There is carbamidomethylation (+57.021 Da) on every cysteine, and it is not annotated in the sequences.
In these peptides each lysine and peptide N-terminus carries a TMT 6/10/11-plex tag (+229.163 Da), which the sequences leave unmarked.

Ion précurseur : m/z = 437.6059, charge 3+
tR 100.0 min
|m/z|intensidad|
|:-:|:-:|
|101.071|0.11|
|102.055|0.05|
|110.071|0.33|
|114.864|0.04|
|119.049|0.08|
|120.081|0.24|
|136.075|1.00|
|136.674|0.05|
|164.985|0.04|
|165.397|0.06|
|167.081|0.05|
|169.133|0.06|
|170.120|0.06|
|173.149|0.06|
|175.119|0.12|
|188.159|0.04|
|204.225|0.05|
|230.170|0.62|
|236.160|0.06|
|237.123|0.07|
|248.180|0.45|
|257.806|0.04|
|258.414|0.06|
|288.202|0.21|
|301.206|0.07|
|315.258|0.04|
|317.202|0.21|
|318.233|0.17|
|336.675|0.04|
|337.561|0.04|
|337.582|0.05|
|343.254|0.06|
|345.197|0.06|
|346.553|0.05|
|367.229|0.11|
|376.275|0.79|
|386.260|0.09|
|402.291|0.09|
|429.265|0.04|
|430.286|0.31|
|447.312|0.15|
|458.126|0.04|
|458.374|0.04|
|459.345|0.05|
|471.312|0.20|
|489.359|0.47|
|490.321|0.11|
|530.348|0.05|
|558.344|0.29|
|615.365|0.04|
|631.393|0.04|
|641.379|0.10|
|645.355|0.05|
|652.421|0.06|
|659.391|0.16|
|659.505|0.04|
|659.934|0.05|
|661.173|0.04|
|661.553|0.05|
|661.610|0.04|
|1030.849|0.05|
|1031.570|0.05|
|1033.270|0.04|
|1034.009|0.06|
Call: SLQTYLK [99%]
Chemical formula: C55[13C]8H105N11[15N]2O16 | Calculated mass: 1309.8011 Da | Precursor error: -4.0 ppm | Share of listed intensity explained: 51% | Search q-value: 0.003 | Source protein: CLIP-associating protein 2 (Clasp2, Q8BRT1) | Position in protein: 309-315 | Species: Mus musculus | Neutral mass: 1309.796 Da | Order taken from the database: none
Assigned peaks:
136.075: imm(Y)
376.275: y1
230.170: whole tag
489.359: y2
430.286: b2
558.344: b3
317.202: b1
659.391: b4
101.071: imm(Q)
641.379: b4-H2O
402.291: a2
652.421: y3
530.348: a3
631.393: a4

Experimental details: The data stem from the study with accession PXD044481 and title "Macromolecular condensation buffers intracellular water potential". Sample source (organism): Mus musculus. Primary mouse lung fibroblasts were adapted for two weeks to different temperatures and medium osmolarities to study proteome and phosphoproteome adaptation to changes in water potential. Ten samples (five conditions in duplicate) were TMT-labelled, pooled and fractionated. Conditions of this sample: material: primary lung fibroblasts; tmt channels: control, hypoosmotic, hyperosmotic, low temperature, high temperature (duplicates) mixed in one run. The protease used was trypsin. Acquisition: HCD on Q Exactive.